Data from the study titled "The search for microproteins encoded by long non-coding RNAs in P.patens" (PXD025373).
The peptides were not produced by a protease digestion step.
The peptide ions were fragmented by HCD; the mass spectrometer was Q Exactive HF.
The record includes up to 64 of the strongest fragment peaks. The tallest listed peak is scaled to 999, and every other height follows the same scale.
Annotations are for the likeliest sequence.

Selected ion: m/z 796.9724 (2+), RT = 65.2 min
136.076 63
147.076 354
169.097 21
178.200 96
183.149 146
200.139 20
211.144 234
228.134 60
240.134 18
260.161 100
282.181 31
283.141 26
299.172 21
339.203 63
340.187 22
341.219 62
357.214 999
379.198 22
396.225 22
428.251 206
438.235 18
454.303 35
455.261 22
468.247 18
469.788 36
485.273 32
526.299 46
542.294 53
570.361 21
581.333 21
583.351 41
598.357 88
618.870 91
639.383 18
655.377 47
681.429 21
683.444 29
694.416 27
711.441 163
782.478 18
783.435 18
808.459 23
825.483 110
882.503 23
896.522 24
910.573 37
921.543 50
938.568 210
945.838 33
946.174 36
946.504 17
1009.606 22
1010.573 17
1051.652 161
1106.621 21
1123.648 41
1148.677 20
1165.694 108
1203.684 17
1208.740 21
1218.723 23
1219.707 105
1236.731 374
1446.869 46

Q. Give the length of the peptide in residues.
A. Residue count: 14.

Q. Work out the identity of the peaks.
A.
mz,ion
147.076,y1 +Q
260.161,y2 +L
428.251,y4 +AP
542.294,y5 +N
655.377,y6 +I
882.503,y8 +NI
357.214,b3 +KEV
485.273,b4 +Q
598.357,b5 +L
711.441,b6 +I
825.483,b7 +N
938.568,b8 +I
469.788,b8^2+
1051.652,b9 +I
1165.694,b10 +N
583.351,b10^2+
1236.731,b11 +A
618.870,b11^2+
1446.869,b13 +PL
240.134,b2-H2O
339.203,b3-H2O
340.187,b3-NH3
468.247,b4-NH3
581.333,b5-NH3
694.416,b6-NH3
808.459,b7-NH3
921.543,b8-NH3
1148.677,b10-NH3
1218.723,b11-H2O
1219.707,b11-NH3
570.361,a5
683.444,a6
910.573,a8
1208.740,a11
169.097,int(AP)
183.149,int(PL-CO)
200.139,int(VQ-CO)
211.144,int(PL)
228.134,int(VQ)
282.181,int(APL)
283.141,int(NAP)
299.172,int(INA)
341.219,int(VQL)
396.225,int(INAP)
454.303,int(VQLI)
455.261,int(NIIN)

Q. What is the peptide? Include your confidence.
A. KEVQLINIINAPLQ - 0.99

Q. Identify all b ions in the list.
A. b3, b4, b5, b6, b7, b8, b9, b10, b11 and b13.

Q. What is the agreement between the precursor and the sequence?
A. Theoretical m/z 796.9721; mass error +0.3 ppm.